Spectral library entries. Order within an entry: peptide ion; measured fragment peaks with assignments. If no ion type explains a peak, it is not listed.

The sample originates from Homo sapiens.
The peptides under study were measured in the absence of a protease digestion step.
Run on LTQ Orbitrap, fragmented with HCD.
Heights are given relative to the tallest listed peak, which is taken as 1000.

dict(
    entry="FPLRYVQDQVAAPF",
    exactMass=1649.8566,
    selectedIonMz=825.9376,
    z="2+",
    ms2=[
    (120.080,224,"imm(F)"),
    (136.075,79,"imm(Y)"),
    (141.101,53,"internal AP-CO"),
    (143.117,55,"internal VA-CO"),
    (166.085,37,"y1"),
    (169.096,53,"internal AP"),
    (171.112,64,"internal VA"),
    (217.132,44,"a2"),
    (244.092,48,"internal QD"),
    (263.138,1000,"y2"),
    (334.175,71,"y3"),
    (510.268,57,"b8++"),
    (574.296,165,"b9++"),
    (776.443,59,"b6"),
    (904.506,55,"b7"),
    (1019.526,200,"b8"),
    (1147.585,131,"b9"),
    (1218.660,85,"a10"),
    (1246.657,87,"b10"),
    (1289.698,109,"a11"),
    (1317.688,207,"b11"),
    (1360.729,453,"a12"),
    (1388.725,495,"b12")
]
)
Confidence: high

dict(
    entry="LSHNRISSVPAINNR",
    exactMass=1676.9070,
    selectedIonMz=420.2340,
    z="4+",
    ms2=[
    (141.102,119,"internal PA-CO"),
    (169.097,97,"internal PA"),
    (175.118,143,"y1"),
    (201.123,117,"b2"),
    (289.161,116,"y2"),
    (342.691,98,"y6++"),
    (386.177,184,"y3-NH3"),
    (403.203,1000,"y3"),
    (404.723,94,"b7++"),
    (439.234,398,"b8-H2O++"),
    (448.239,398,"b8++"),
    (488.768,311,"b9-H2O++"),
    (497.773,269,"b9++"),
    (516.287,426,"y4"),
    (587.324,256,"y5"),
    (877.460,191,"b8-H2O"),
    (895.471,146,"b8"),
    (966.543,110,"a9"),
    (994.539,302,"b9")
]
)
Confidence: high

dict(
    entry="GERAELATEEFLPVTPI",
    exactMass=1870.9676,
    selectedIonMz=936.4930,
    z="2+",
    ms2=[
    (120.080,149,"imm(F)"),
    (169.133,121,"internal PV-CO"),
    (197.128,176,"internal PV"),
    (199.107,58,"internal TP"),
    (201.122,55,"internal VT"),
    (229.153,1000,"y2"),
    (280.163,61,"internal PVT-H2O"),
    (298.175,387,"internal PVT"),
    (330.200,281,"y3"),
    (360.138,28,"internal TEE"),
    (411.257,35,"y4-H2O"),
    (470.226,32,"b9-H2O++"),
    (508.309,64,"y5-H2O"),
    (526.321,175,"y5"),
    (543.250,39,"b5"),
    (543.757,51,"b10++"),
    (608.282,39,"b11-H2O++"),
    (617.290,27,"b11++"),
    (656.336,36,"b6"),
    (727.370,51,"b7"),
    (828.422,34,"b8"),
    (957.458,82,"b9"),
    (1086.503,244,"b10"),
    (1205.574,114,"a11"),
    (1233.569,343,"b11"),
    (1318.658,559,"a12"),
    (1346.652,769,"b12"),
    (1514.778,180,"a14"),
    (1542.772,141,"b14"),
    (1615.829,171,"a15"),
    (1625.808,141,"b15-H2O"),
    (1643.821,251,"b15")
]
)
Confidence: high